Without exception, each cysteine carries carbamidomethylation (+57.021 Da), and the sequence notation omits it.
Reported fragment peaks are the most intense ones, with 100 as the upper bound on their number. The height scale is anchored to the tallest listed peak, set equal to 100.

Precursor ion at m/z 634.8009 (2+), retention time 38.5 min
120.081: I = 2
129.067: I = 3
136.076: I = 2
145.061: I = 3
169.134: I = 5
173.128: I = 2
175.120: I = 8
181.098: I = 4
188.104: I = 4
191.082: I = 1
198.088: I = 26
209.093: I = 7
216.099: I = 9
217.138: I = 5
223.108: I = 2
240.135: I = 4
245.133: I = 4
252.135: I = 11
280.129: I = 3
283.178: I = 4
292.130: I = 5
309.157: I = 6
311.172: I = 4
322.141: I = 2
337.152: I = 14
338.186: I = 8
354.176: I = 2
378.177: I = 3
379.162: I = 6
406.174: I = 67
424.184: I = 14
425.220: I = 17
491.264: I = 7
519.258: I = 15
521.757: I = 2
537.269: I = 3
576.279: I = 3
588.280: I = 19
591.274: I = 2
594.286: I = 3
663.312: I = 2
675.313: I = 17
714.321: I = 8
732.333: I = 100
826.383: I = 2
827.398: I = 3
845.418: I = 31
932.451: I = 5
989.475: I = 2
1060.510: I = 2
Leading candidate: (-17.03)-QPAGSLGSYSYR
Certainty: firm
PTMs: cyclisation to pyroglutamate on the N-terminus | Mass error: +3.1 ppm | Explained intensity: 87% | Bond coverage: 10 of 11 | Protein match: Prostaglandin-H2 D-isomerase (PTGDS, P41222) | Residues: 97-108 | Organism: Homo sapiens | Stretches of unproven order: Q1-P2
Annotated peaks: {"y1": 175.120, "y2": 338.186, "y3": 425.220, "y4": 588.280, "y5": 675.313, "y6": 732.333, "y7": 845.418, "y8": 932.451, "y9": 989.475, "y10": 1060.510, "b2": 209.093, "b3": 280.129, "b4": 337.152, "b5": 424.184, "b6": 537.269, "b7": 594.286, "y6-18": 714.321, "y10-18^2+": 521.757, "b2-18": 191.082, "b5-18": 406.174, "b6-18": 519.258, "b7-18": 576.279, "b8-18": 663.312, "b9-18": 826.383, "a2": 181.098, "a3": 252.135, "a4": 309.157, "internal-AG": 129.067, "internal-GS": 145.061, "internal-AGS-18": 198.088, "internal-AGS": 216.099, "immonium Y": 136.076}

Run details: The sample originates from Homo sapiens. The fragments were produced by HCD.